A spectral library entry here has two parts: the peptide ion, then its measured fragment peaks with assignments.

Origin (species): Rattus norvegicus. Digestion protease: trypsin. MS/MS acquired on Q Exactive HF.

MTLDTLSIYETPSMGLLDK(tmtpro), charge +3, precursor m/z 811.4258
110.071 5
120.081 12
136.076 20 immonium Y
143.118 6 internal GL-CO
157.097 6 internal PS-CO
160.079 5
167.082 8 internal PS-H2O
171.113 4 internal GL
175.119 4
183.149 3
185.092 9 internal PS
187.144 4 internal TL-CO
199.108 3 internal TP
199.181 3
201.123 5 internal LS
205.101 5 a2+
213.087 3
215.085 5 b2-H2O+
215.139 5 internal TL
217.082 4 internal DT
229.119 3 internal LD
230.170 8
233.096 7 b2+
240.171 4
268.129 3
284.160 4
293.114 8 internal YE
298.122 4 internal PSM-H2O
302.154 3 internal MGL
305.215 9 intact tag
312.156 6 internal TLD-H2O
316.133 4 internal PSM
319.194 5
323.226 5
328.169 5 b3-H2O+
330.166 9 internal TLD
348.257 4
373.154 9 internal PSMG
376.151 3 internal YET-H2O
376.216 8
388.289 7
394.161 5 internal YET
399.188 3
413.203 5
415.202 4
431.214 2 internal TLDT
450.317 3
451.320 60 y1+
458.244 7
461.208 6 b4+
468.226 3
486.238 5 internal PSMGL
510.274 3
512.273 4
526.287 4
528.288 4
544.244 5 b5-H2O+
544.297 3
562.255 5 b5+
564.402 3
565.343 3
566.347 100 y2+
595.311 3
599.323 3 internal PSMGLL
613.318 3
657.328 7 b6-H2O+
675.337 6 b6+
678.429 3
679.432 67 y3+
709.423 4
714.349 3
726.352 11
734.363 4
744.361 13 b7-H2O+
762.369 5 b7+
766.307 3
792.516 13 y4+
822.505 5
839.435 8
849.537 34 y5+
857.443 8 b8-H2O+
875.454 4 b8+
919.465 5
934.478 6
980.579 9 y6+
1012.595 17
1034.490 6
1038.520 3 b9+
1067.611 7 y7+
1147.575 7
1164.663 32 y8+
1167.565 3 b10+
1250.601 3 b11-H2O+
1251.760 7
1265.713 4 y9+
1279.753 15
1383.803 4
1410.794 3
1411.796 16
1521.910 4
Match confidence: 99%